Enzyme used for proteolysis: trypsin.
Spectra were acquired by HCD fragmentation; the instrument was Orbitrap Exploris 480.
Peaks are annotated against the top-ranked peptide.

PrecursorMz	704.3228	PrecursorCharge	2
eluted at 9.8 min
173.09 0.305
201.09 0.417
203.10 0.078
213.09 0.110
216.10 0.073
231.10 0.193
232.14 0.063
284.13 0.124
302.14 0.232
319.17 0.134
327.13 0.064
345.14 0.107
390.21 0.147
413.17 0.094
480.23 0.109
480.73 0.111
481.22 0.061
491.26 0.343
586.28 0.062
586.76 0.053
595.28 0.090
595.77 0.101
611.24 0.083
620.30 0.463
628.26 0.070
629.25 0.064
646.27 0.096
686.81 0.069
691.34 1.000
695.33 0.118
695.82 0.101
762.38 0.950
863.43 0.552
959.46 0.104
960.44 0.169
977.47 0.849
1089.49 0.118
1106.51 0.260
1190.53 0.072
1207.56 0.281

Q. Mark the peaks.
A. y2 232.14, y3 319.17, y4 390.21, y5 491.26, y6 620.30, y7 691.34, y8 762.38, y9 863.43, y10 977.47, y11 1106.51, y12 1207.56, b2 201.09, b3 302.14, b6 646.27, y10-H2O 959.46, y10-NH3 960.44, y10-H2O++ 480.23, y10-NH3++ 480.73, y11-NH3 1089.49, y12-NH3 1190.53, y12-H2O++ 595.28, y12-NH3++ 595.77, b3-H2O 284.13, b4-H2O 413.17, b6-H2O 628.26, b6-NH3 629.25, a2 173.09, p-H2O++ 695.33, p-NH3++ 695.82, internal ET-CO 203.10, internal ET-H2O 213.09, internal NT 216.10, internal ET 231.10, internal TEN-H2O 327.13, internal TEN 345.14

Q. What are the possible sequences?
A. AETENTAAETASGR
Posterior probability: 0.99